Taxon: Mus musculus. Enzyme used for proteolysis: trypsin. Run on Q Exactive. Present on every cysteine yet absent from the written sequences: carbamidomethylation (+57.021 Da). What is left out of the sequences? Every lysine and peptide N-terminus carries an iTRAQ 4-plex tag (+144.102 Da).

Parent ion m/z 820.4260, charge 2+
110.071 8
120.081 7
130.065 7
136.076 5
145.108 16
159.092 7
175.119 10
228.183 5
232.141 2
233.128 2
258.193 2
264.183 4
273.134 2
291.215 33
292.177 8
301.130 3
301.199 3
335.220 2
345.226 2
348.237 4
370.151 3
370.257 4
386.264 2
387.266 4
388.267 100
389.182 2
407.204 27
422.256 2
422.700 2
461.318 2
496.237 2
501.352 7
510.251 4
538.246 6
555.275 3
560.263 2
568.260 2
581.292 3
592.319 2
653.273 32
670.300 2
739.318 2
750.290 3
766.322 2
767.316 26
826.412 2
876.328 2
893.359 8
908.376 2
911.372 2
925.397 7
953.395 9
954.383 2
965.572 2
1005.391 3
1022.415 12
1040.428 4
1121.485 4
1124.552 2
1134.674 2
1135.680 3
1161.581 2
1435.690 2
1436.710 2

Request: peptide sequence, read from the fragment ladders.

The precursor's neutral mass is 1638.837 Da, given m/z 820.4260 and charge 2+.

y ladder (C-terminus first), start = water + proton (19.018):
y1 291.215: +272.197 = K(+144.10)
y2 388.267: +97.052 = P
y3 501.352: +113.085 = L/I
Taking the last y ion from MH+ leaves 1138.49 = a stretch of undetermined residues

b ladder, starting at 1.007 for a proton, read from the N-terminus:
b1 292.177: +291.170 = F with the terminal +144.10
b2 407.204: +115.027 = D
b3 538.246: +131.042 = M
b4 653.273: +115.027 = D
b5 767.316: +114.043 = N
b6 953.395: +186.079 = W
b7 1040.428: +87.033 = S

From b 1040.428, y 501.352 and the neutral mass: 99.07 = V

Match = FDMDNWSVIPK, mass (calc.) = 1638.832 Da. Note that the steps do not separate L from I.

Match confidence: 99%
What each peak is: 388.267 y2, 291.215 y1, 653.273 b4, 407.204 b2, 767.316 b5, 145.108 intact tag, 1022.415 b7-H2O, 953.395 b6, 292.177 b1, 120.081 immonium F, 501.352 y3, 159.092 immonium W, 925.397 a6, 538.246 b3, 1040.428 b7, 264.183 a1, 370.257 y2-H2O, 1121.485 b8-H2O, 510.251 a3, 301.130 NW internal, 750.290 b5-NH3, 739.318 a5, 273.134 NW-CO internal